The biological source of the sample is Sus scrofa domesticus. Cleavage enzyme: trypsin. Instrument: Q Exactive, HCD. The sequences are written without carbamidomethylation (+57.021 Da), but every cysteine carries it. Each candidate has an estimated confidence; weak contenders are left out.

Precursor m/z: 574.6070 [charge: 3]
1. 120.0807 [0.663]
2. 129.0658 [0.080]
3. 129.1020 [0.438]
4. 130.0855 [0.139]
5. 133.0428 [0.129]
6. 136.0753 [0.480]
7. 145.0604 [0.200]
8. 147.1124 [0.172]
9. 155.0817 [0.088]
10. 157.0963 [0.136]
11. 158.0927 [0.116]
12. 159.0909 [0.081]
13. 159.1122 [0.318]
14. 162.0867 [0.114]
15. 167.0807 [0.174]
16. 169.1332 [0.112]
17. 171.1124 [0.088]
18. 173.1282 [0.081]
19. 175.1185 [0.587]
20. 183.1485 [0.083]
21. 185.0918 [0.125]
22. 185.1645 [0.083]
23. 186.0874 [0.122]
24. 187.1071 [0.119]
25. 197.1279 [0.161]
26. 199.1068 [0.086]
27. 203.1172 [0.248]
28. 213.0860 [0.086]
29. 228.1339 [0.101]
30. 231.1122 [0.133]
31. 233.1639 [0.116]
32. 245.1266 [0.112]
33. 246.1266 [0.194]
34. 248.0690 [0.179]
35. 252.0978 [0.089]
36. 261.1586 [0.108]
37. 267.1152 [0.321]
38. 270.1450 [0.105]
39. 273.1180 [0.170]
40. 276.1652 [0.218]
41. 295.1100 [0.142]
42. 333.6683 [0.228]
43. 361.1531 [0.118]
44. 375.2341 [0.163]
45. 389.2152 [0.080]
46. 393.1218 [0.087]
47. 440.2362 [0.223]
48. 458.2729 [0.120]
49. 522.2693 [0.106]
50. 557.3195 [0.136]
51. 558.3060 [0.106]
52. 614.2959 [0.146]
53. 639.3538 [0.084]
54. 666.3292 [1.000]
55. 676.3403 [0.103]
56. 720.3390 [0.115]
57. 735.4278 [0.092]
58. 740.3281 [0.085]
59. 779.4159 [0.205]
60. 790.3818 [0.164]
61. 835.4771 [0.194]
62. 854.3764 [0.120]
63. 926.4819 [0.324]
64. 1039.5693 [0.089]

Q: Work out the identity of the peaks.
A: 175.1185 y1 +R | 440.2362 y4 +HAG | 666.3292 y6 +PE | 333.6683 y6²⁺ | 779.4159 y7 +L | 926.4819 y8 +F | 1039.5693 y9 +I | 145.0604 b2 +SG | 273.1180 b3 +Q | 158.0927 y1-NH3 | 245.1266 a3 | 361.1531 internal SCI | 120.0807 F immonium | 133.0428 C(cam) immonium | 136.0753 Y immonium

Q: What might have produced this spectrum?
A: {"SGQYSCIFLPEHAGR": 0.99}

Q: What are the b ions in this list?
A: b2 and b3.

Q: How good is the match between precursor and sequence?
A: Error in ppm: 0.0 (calculated m/z 574.6070).